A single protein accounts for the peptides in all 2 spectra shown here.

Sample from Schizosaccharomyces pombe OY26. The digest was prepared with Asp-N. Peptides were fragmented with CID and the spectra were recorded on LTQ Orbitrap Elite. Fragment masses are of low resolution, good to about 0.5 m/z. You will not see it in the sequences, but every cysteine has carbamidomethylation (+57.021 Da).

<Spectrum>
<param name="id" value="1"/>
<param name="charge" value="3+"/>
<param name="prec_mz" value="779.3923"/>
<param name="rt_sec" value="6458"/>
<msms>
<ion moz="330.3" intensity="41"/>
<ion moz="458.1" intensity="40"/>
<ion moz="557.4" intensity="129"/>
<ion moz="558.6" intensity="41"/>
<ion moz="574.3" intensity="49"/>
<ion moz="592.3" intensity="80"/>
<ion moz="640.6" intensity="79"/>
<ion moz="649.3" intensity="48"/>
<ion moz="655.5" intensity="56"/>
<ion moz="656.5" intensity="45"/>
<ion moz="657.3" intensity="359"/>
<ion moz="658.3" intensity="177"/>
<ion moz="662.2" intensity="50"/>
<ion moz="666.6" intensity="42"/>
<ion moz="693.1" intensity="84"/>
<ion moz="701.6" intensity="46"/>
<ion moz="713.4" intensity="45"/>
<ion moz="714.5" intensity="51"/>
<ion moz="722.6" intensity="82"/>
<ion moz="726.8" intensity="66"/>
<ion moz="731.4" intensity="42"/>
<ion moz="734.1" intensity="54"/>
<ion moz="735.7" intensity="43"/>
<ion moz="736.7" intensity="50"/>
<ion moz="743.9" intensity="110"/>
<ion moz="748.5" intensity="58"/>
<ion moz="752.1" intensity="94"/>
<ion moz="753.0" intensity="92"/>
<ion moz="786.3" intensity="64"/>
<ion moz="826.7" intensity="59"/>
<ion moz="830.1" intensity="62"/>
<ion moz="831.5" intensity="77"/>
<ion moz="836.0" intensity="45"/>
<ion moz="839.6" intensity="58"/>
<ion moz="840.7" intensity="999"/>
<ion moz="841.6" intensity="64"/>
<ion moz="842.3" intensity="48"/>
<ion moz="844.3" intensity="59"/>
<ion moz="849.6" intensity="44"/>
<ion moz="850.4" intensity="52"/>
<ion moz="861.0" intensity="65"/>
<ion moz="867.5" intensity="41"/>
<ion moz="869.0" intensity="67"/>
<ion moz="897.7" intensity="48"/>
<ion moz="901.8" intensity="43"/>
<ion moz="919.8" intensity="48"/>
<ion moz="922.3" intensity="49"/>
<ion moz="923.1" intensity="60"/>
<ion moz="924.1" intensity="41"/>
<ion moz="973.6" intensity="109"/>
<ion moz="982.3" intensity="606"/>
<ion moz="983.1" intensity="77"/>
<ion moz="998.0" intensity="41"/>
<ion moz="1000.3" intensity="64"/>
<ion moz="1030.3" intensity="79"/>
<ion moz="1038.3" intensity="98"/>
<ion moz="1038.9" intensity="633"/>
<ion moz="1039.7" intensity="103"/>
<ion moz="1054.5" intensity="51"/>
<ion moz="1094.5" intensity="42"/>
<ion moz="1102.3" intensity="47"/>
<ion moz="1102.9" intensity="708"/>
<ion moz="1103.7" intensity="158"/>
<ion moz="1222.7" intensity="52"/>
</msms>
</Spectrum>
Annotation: [(657.3, "y(5)"), (786.3, "y(6)"), (1054.5, "y(16)²⁺"), (330.3, "b(3)"), (1222.7, "b(9)"), (840.7, "b(13)²⁺"), (982.3, "b(15)²⁺"), (1038.9, "b(16)²⁺"), (693.1, "b(16)³⁺"), (1102.9, "b(17)²⁺"), (658.3, "y(5) isotope")]
Matches:
* DLTYFYKQYKSIEPWLQN - high

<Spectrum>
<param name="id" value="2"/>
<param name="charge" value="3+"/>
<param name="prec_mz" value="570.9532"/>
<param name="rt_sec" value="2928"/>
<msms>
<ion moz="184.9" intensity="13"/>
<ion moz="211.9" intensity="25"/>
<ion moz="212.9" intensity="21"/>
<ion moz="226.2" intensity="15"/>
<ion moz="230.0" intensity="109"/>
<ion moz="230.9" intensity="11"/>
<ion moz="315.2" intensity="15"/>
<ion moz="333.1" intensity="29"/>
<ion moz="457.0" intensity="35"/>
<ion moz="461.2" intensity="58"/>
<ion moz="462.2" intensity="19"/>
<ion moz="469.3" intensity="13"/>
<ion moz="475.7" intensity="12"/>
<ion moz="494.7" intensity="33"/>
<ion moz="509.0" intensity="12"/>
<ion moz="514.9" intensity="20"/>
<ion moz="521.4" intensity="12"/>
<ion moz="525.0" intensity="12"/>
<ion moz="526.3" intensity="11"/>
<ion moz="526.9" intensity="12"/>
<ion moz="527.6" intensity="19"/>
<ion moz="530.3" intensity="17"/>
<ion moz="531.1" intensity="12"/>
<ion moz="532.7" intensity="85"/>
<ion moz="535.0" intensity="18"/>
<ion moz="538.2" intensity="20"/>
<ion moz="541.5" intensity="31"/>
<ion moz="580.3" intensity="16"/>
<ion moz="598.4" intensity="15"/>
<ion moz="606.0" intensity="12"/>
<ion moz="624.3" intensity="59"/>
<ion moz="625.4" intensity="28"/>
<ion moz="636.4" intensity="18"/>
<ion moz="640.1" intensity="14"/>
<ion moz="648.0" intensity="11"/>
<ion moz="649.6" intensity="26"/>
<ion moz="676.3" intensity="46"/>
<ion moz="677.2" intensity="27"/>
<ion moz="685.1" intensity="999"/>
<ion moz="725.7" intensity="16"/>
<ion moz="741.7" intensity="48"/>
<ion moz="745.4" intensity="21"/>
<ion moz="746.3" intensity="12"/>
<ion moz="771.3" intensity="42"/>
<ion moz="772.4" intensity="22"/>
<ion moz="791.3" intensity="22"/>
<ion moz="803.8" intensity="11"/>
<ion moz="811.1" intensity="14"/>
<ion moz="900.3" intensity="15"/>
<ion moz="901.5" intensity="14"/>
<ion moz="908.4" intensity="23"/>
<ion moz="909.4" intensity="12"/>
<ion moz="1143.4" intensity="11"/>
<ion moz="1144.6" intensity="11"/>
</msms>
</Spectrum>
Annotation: [(333.1, "y(3)"), (461.2, "y(4)"), (624.3, "y(5)"), (771.3, "y(6)"), (685.1, "y(11)²⁺"), (457.0, "y(11)³⁺"), (741.7, "y(12)²⁺"), (494.7, "y(12)³⁺"), (532.7, "y(13)³⁺"), (230.0, "b(2)"), (211.9, "b(2)-H2O"), (462.2, "y(4) isotope"), (625.4, "y(5) isotope"), (772.4, "y(6) isotope")]
Matches:
* DNIPKDKEFYQSRA - high

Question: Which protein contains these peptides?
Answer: Succinate dehydrogenase [ubiquinone] iron-sulfur subunit, mitochondrial (sdh2, P21911).

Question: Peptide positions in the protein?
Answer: DLTYFYKQYKSIEPWLQN (146-163), DNIPKDKEFYQSRA (164-177).

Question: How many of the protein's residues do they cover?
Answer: The coverage comes to 32 of 275 residues, or 12%.